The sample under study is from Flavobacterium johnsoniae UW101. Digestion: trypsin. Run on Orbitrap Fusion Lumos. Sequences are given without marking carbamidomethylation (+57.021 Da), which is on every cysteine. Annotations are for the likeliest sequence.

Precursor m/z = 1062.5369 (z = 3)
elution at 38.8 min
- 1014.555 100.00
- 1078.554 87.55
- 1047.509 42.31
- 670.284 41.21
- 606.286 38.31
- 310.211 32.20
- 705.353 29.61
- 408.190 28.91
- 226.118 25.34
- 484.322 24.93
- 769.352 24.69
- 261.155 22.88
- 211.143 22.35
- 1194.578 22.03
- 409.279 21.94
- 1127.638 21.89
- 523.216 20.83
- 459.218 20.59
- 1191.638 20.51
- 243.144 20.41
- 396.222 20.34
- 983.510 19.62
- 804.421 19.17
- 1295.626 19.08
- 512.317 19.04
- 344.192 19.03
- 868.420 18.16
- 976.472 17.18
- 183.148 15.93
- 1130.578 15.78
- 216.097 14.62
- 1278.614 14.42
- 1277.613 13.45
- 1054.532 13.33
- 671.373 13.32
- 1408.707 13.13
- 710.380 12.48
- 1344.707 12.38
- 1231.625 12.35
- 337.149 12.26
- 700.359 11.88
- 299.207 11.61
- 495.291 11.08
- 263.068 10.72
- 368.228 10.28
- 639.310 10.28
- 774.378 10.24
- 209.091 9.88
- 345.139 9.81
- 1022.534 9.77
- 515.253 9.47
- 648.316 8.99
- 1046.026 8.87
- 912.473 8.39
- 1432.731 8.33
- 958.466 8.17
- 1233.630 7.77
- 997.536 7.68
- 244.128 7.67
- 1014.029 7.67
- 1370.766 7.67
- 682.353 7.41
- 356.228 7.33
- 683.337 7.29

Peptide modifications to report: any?
Yes, this peptide has oxidation on M6 and oxidation on M26.

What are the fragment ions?
y2 +NK = 261.155, y3 +M[+15.9949] = 408.190, y4 +D = 523.216, y5 +F = 670.284, y6 +V = 769.352, y7 +V = 868.420, y9 +PI = 1078.554, y10 +L = 1191.638, b3 +KGL = 299.207, b5 +NV = 512.317, b7 +M[+15.9949]D = 774.378, b9 +TT = 976.472, b10 +A = 1047.509, b11 +F = 1194.578, b12 +T = 1295.626, b12²⁺ = 648.316, b13 +L = 1408.707, b19²⁺ = 1054.532, y2-H2O = 243.144, y2-NH3 = 244.128, y3-CH4SO = 344.192, y4-CH4SO = 459.218, y5-CH4SO = 606.286, y6-CH4SO = 705.353, y7-CH4SO = 804.421, y9-CH4SO = 1014.555, y10-CH4SO = 1127.638, b4-NH3 = 396.222, b5-NH3 = 495.291, b7-CH4SO = 710.380, b9-CH4SO = 912.473, b9-H2O = 958.466, b10-CH4SO = 983.510, b10-H2O²⁺ = 515.253, b11-CH4SO = 1130.578, b12-CH4SO = 1231.625, b12-H2O = 1277.613, b12-H2O²⁺ = 639.310, b13-CH4SO = 1344.707, b19-NH3²⁺ = 1046.026, a5 = 484.322, int LP-CO = 183.148, int LP = 211.143, int SQ = 216.097, int M[+15.9949]D = 263.068, int PIV = 310.211, int SQE = 345.139, int NKL = 356.228, int PIVV = 409.279, int PIVVFD = 671.373, b12-H2O isotope = 1278.614

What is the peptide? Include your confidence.
KGLNVM[+15.9949]DTTAFTLSQENKLPIVVFDM[+15.9949]NK (confidence 99%)

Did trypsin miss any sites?
Cleavage did not occur after K1 and K18; the total is 2.